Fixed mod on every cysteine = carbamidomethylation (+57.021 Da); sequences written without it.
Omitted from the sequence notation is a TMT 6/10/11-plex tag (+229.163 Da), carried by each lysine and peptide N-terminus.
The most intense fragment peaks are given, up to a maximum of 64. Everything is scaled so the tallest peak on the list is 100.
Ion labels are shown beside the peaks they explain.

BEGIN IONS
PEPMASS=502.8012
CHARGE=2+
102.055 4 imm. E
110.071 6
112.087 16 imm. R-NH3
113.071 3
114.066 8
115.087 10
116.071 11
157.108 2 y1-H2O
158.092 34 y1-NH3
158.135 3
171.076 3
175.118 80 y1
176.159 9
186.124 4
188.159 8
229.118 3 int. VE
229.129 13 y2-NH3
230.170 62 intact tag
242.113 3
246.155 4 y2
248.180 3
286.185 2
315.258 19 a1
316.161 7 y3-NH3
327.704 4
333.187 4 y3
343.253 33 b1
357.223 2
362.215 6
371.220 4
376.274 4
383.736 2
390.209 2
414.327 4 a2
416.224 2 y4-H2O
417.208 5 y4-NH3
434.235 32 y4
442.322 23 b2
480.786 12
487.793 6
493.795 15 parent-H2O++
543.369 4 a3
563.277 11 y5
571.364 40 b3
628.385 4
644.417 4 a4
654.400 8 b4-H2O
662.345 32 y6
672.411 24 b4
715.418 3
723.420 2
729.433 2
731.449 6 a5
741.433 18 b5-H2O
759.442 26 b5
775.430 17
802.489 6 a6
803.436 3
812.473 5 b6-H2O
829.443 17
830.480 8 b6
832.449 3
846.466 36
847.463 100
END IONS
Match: LVETSAR
Chance of being right: 0.65
Also possible: IVETSAR (confidence 0.30)
The sequence fits with Ile and with Leu.

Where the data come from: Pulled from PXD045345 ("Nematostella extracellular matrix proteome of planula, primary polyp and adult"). Sample species: Nematostella vectensis. Sample details: material: decellularized mesoglea (extracellular matrix). The peptides result from digestion with trypsin. What were the spectra measured on? Q Exactive.